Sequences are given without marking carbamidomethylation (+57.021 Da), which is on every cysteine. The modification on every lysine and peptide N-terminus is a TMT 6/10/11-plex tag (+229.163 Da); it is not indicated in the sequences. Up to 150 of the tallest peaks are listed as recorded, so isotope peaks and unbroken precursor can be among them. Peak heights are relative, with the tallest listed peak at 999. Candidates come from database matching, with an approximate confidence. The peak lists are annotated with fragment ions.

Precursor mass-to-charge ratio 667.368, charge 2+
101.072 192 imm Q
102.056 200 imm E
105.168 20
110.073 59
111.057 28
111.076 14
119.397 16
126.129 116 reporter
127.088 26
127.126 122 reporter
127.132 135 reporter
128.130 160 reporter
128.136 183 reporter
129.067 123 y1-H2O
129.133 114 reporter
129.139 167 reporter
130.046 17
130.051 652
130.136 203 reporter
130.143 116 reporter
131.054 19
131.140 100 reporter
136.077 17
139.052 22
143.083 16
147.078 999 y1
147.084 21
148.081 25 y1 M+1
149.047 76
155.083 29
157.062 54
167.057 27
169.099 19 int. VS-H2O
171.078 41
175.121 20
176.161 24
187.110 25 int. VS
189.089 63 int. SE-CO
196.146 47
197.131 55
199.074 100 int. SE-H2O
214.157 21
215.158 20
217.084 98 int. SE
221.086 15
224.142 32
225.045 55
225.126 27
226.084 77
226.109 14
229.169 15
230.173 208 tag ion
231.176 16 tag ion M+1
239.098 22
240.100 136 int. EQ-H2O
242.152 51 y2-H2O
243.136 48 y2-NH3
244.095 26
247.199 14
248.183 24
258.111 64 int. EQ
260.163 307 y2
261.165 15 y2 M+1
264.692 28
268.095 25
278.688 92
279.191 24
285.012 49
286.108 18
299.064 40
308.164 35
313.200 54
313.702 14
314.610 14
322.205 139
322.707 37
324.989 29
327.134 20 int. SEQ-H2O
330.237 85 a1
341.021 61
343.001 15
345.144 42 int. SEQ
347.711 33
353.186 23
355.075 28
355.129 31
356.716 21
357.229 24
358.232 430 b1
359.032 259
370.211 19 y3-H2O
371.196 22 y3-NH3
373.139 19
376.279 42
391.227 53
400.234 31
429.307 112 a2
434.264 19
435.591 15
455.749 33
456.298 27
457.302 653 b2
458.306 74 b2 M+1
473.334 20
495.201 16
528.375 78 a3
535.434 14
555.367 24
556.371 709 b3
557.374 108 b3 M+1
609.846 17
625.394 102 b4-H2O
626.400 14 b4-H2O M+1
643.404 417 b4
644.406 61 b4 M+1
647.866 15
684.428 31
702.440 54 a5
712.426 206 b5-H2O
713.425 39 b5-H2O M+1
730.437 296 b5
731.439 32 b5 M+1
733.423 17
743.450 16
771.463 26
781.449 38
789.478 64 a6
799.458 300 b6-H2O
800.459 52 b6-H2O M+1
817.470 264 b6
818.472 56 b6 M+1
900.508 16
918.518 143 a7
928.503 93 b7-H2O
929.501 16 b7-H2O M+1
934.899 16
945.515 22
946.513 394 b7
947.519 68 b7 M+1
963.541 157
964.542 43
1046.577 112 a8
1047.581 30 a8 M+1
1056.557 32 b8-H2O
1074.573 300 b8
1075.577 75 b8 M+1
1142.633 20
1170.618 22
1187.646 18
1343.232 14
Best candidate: QVVSSSEQLQ, 0.99
Formula: C53[13C]4H97N14[15N]O21
Calculated mass: 1332.7088 Da
Matched intensity: 73%
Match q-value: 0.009
Neutral mass: 1332.721 Da
Cleavage: one end was not made by the enzyme
Stretches of unproven order: none

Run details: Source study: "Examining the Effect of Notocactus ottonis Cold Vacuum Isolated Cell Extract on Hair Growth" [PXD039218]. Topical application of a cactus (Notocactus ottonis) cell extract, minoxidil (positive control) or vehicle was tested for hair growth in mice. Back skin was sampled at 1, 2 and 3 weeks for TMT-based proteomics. The sample: organism: Mus musculus; material: skin; treatment: vehicle (propylene glycol, ethanol, water); time: 1 week; fraction: 4. Digestion enzyme: trypsin. The instrument was Q Exactive, and the fragmentation method was HCD.